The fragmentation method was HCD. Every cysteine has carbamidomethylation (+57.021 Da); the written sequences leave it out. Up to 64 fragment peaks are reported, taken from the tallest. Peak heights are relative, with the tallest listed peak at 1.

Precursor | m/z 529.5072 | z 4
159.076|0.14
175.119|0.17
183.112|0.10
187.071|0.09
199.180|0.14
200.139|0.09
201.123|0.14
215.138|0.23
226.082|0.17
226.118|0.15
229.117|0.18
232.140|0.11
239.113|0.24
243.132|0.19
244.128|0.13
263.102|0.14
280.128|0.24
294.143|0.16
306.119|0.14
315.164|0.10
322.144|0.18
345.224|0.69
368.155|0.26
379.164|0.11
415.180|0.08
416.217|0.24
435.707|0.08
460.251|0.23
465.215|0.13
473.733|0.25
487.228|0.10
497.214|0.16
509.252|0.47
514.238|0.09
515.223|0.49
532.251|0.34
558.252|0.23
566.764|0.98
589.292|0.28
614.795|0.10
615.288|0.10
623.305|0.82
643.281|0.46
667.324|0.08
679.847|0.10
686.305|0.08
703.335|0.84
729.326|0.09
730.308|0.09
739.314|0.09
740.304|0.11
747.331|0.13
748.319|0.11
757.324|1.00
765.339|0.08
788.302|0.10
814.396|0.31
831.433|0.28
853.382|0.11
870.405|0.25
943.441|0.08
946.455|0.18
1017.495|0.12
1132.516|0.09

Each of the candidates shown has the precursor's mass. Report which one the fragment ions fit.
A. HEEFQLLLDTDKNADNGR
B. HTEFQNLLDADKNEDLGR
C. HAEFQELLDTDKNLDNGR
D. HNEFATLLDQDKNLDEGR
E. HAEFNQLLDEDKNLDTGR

B. Count the b and y ions that match: 3 for A, 25 for B, 2 for C, 8 for D and 2 for E.

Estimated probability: 0.99
Annotation:
internal DA-CO: 159.076
y1: 175.119
internal DA: 187.071
internal LD-CO: 201.123
internal LD: 229.117
y2: 232.140
b2: 239.113
internal DK: 244.128
internal ADK: 315.164
b5²⁺: 322.144
y3: 345.224
b3: 368.155
b6²⁺: 379.164
internal LDAD: 415.180
y7²⁺: 416.217
b7²⁺: 435.707
y4: 460.251
y8-NH3²⁺: 465.215
y8²⁺: 473.733
a4: 487.228
b4-H2O: 497.214
y9²⁺: 509.252
b4: 515.223
y10-NH3²⁺: 558.252
y10²⁺: 566.764
y5: 589.292
y11-NH3²⁺: 614.795
a5: 615.288
y11²⁺: 623.305
b5: 643.281
y12²⁺: 679.847
y6-NH3: 686.305
y6: 703.335
a6: 729.326
b6-H2O: 739.314
b6-NH3: 740.304
b6: 757.324
y7-NH3: 814.396
y7: 831.433
b7-NH3: 853.382
b7: 870.405
y8: 946.455
y9: 1017.495
y10: 1132.516